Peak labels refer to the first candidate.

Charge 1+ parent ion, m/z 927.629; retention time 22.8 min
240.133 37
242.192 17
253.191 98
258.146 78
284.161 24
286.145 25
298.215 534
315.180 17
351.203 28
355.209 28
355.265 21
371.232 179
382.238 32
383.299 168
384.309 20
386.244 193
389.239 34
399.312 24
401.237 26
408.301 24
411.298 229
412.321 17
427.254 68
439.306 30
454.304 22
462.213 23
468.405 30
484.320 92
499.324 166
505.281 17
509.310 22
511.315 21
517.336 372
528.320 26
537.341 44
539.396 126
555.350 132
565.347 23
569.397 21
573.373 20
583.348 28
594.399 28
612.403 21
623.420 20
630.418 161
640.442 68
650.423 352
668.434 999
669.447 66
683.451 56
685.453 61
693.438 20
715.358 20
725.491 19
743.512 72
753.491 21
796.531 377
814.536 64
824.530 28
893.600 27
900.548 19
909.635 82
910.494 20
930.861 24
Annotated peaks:
y3 +EKI: 389.239
y4 +K: 517.336
y5 +I: 630.418
y6 +L: 743.512
y7 +A: 814.536
b3 +LAL: 298.215
b4 +I: 411.298
b5 +K: 539.396
b6 +E: 668.434
b7 +K: 796.531
y3-18: 371.232
y4-18: 499.324
y5-18: 612.403
y6-18: 725.491
b6-18: 650.423
a4: 383.299
a6: 640.442
p-18: 909.635
int KE-18: 240.133
int KE: 258.146
int KEK: 386.244
int LIKE: 484.320
a4 13C: 384.309
b6 13C: 669.447
Possible identities:
1. LALIKEKI (99%)
Modifications: none
Matched intensity: 78%
Backbone bonds with an ion: 7 of 7
Source protein: Glutathione S-transferase A1 (GSTA1, P08263)
Organism: Homo sapiens
Measured neutral mass: 926.622 Da

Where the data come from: The sample was taken from Homo sapiens. Sample conditions: material: pancreatic islets; clinical group: non-diabetic donor; treatment: none (untreated); extract: HLA class I-bound peptides (W6/32 immunoprecipitation). Proteolytic digestion was not part of the sample preparation. Data acquired on timsTOF SCP.